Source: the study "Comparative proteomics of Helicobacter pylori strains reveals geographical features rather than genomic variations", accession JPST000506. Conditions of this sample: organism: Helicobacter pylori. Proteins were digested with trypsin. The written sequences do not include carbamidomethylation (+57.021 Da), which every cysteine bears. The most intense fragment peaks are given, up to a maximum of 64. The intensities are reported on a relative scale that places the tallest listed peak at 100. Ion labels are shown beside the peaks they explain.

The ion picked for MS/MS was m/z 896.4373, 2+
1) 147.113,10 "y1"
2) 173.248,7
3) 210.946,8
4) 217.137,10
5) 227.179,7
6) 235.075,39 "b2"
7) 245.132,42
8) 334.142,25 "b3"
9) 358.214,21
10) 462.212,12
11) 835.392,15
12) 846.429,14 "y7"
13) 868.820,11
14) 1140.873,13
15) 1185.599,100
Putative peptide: SM(+15.99)VLEQLEEELEAQK
ID confidence: probable
PTMs: oxidation on M2
Molecular formula: C75H126N18O30S
Monoisotopic mass: 1790.8608 Da
Explained intensity: 26%
Cleavages seen: 4 of 14
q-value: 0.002
Source protein: Ribonuclease Y (rny, A0AAE7PN04)
Protein's organism: Helicobacter pylori